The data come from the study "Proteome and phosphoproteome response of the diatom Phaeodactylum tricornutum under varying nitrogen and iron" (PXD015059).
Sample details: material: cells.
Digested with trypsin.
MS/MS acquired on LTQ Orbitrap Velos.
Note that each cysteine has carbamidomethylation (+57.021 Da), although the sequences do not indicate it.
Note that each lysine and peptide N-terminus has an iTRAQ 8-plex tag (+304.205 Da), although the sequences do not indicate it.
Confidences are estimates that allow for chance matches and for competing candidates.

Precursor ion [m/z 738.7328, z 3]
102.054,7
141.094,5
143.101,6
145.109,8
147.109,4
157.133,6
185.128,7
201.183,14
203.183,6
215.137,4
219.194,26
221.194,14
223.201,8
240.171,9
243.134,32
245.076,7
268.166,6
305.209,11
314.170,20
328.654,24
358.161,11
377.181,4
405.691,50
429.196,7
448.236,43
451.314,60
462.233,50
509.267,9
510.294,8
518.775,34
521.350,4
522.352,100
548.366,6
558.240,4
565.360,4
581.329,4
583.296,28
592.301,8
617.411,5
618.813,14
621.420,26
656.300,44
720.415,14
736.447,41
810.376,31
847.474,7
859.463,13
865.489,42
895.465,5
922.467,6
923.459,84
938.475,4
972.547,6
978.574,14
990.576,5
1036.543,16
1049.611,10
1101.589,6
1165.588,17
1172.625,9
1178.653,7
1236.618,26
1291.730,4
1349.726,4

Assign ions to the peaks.
102.054 (imm(E)), 157.133 (internal AL-CO), 185.128 (internal AL), 215.137 (internal LE-CO), 243.134 (internal LE), 245.076 (internal ED), 268.166 (internal PGI), 305.209 (intact tag), 314.170 (internal LEA), 358.161 (internal LED), 429.196 (internal ALED), 451.314 (y1), 509.267 (b2), 522.352 (y2), 581.329 (internal PGILEA), 592.301 (b3-CH4SO), 621.420 (y3), 656.300 (b3), 736.447 (y4), 810.376 (b5), 847.474 (y5-H2O), 859.463 (b6-CH4SO), 865.489 (y5), 895.465 (a6), 923.459 (b6), 972.547 (b7-CH4SO), 978.574 (y6), 1036.543 (b7), 1049.611 (y7), 1101.589 (b8-CH4SO), 1165.588 (b8), 1172.625 (b9-CH4SO), 1178.653 (y8), 1236.618 (b9), 1291.730 (y9)

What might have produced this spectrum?
1. GM[Oxidation]M[Oxidation]PGILEALEDVAK [99%]

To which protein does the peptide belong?
ferredoxin--NADP(+) reductase (PHATRDRAFT_15777, B7G9T8), residues 261 to 275.